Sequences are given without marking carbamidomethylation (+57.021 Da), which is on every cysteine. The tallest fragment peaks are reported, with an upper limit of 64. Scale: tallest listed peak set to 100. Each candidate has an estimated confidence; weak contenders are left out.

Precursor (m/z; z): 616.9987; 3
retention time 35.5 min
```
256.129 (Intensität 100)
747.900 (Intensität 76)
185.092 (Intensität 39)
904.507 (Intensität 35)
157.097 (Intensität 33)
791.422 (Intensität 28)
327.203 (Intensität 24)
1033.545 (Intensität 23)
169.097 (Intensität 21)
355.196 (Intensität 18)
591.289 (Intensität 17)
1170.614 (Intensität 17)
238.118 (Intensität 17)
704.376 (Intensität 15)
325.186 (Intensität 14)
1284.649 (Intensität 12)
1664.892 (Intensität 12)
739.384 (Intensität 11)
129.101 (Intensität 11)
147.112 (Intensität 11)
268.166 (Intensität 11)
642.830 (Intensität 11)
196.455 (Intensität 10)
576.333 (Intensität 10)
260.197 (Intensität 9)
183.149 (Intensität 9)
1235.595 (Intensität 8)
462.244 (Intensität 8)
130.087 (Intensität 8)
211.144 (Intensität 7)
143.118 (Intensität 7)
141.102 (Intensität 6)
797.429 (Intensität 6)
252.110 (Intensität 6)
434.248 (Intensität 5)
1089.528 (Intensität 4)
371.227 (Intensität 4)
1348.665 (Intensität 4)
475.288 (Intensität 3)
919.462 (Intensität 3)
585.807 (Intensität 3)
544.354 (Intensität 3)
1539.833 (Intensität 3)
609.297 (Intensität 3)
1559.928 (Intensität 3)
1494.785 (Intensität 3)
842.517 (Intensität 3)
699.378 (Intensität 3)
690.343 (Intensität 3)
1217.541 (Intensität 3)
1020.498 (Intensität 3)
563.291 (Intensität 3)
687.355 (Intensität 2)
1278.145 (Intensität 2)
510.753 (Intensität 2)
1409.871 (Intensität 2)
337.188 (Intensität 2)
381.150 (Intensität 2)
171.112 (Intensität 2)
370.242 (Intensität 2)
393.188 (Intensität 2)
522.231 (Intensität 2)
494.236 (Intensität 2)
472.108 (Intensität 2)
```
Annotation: {"147.112": "y1", "260.197": "y2", "475.288": "y4", "576.333": "y5", "791.422": "y7", "904.507": "y8", "1033.545": "y9", "1170.614": "y10", "585.807": "y10++", "1284.649": "y11", "642.830": "y11++", "699.378": "y12++", "1494.785": "y13", "747.900": "y13++", "797.429": "y14++", "1664.892": "y15", "185.092": "b2", "256.129": "b3", "355.196": "b4", "129.101": "y1-H2O", "130.087": "y1-NH3", "370.242": "y3-H2O", "371.227": "y3-NH3", "739.384": "y13-NH3++", "238.118": "b3-H2O", "337.188": "b4-H2O", "157.097": "a2", "327.203": "a4", "141.102": "internal PA-CO", "143.118": "internal AV-CO", "169.097": "internal PA", "171.112": "internal AV", "183.149": "internal PI-CO", "211.144": "internal PI", "252.110": "internal NH", "268.166": "internal PAV", "325.186": "internal PIN", "381.150": "internal NHE", "462.244": "internal PINH", "494.236": "internal INHE", "591.289": "internal PINHE"}
Best match: SPAVPINHELSQTSQLK, 99%
PTMs: none
Elemental formula: C80H133N23O27
Theoretical neutral mass: 1847.9741 Da
Mass error: +0.1 ppm
Share of listed intensity explained: 88%
Cleavages seen: 13 of 16
Species: Sordaria macrospora
Residues whose order the peaks leave open: S1-P2, S11-Q12, S14-Q15

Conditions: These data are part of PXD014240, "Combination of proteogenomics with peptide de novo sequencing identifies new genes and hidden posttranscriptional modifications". The sample analysed here came from Sordaria macrospora. Conditions of this sample: strain: R19027 (wild type); genotype: wild type; genome: PRJNA391581; material: mycelium; time: 7 days; medium: BMM liquid medium; method: trypsin digestion, pH 8. Proteolytic enzyme: trypsin.